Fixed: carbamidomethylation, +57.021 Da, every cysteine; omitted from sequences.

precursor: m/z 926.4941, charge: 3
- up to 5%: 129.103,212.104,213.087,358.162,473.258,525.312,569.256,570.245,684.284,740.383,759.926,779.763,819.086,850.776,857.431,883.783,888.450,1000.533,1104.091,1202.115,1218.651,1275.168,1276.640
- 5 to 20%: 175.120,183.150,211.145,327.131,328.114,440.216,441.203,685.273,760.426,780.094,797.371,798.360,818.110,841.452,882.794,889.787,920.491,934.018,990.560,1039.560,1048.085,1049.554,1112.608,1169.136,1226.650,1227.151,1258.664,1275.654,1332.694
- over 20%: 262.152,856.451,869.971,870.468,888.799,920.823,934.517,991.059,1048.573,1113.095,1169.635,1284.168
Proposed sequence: LPN(+0.98)DLEDLKGYTSLSLFLQRPNSR (confidence 75%); else LPNDLEDLKGYTSLSLFLQRPN(+0.98)SR (confidence 10%); else none of these (confidence 15%)
From protein: Laminin subunit alpha-3 (LAMA3, Q16787)
Taxon: Homo sapiens
Measured neutral mass: 2776.460 Da
Fragment annotation under the best match: y1 = 175.120, a2 = 183.150, b2 = 211.145, y2 = 262.152, int PN(+0.98)D = 328.114, int DLE = 358.162, b4 = 441.203, int PN(+0.98)DLE = 570.245, int PN(+0.98)DLED = 685.273, y6-NH3 = 740.383, y13++ = 759.926, y13++ isotope = 760.426, b7 = 798.360, y14++ = 841.452, y22+++ = 856.451, y15++ = 869.971, y15++ isotope = 870.468, y23+++ = 888.799, p-H2O+++ = 920.491, p-NH3+++ = 920.823, y16++ = 934.018, y16++ isotope = 934.517, y17++ = 990.560, y17++ isotope = 991.059, y8-NH3 = 1000.533, y18-NH3++ = 1039.560, y18++ = 1048.085, y19-NH3++ = 1104.091, y19++ = 1112.608, y20++ = 1169.136, y20++ isotope = 1169.635, y21++ = 1226.650, y21++ isotope = 1227.151, b22++ = 1258.664, y22-H2O++ = 1275.168, y22-NH3++ = 1275.654, y22++ = 1284.168, y23++ = 1332.694

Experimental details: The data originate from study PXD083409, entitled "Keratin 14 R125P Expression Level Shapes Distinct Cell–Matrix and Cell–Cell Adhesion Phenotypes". Species sampled: Homo sapiens. Sample conditions: material: integrin adhesion complexes from keratinocytes; time: 72 h culture; extract: DTBP-crosslinked integrin adhesion complex isolation, in-gel trypsin digestion. The protease here was trypsin. Acquisition was done on Q Exactive HF.